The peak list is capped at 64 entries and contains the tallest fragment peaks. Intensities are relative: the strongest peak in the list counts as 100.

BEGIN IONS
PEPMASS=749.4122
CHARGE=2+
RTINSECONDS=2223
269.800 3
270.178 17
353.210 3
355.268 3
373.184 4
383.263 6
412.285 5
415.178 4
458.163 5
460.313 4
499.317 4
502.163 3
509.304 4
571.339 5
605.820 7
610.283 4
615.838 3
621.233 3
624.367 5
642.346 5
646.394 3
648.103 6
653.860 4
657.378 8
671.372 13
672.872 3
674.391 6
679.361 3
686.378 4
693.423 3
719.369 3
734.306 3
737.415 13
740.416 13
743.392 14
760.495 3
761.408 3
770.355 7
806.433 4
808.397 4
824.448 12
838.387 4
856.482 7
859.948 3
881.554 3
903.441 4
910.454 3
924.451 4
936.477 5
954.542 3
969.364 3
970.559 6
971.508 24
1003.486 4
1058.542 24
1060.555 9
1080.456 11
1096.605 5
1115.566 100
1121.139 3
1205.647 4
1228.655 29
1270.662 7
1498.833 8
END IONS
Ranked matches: {"GVLLGSFSNYLVTK": "secure"}
PTMs: none | Formula: C70H112N16O20 | Bond coverage: 8 of 13 | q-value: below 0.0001 | Protein match: UspA domain-containing protein (PDIGIT_LOCUS3795, A0A9W4U7J7) | Location: 583-596 | Order not fixed by the main ion series: G1-V2, N9-Y10, L11-K14
Identified fragments:
y4: 460.313
y6: 737.415
y7: 824.448
y8: 971.508
y9: 1058.542
y10: 1115.566
y11: 1228.655
y12 2+: 671.372
b3: 270.178
b4: 383.263
b7: 674.391
b8: 761.408
y7-H2O: 806.433
y11-H2O 2+: 605.820
b6-H2O: 509.304
b8-H2O: 743.392
a4: 355.268
prec-H2O 2+: 740.416

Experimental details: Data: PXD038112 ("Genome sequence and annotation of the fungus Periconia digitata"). Species: Periconia digitata. Sample details: strain: Y3 (CNCM I-4278); material: mycelium. Protein cleavage by trypsin. These spectra were measured on timsTOF Pro.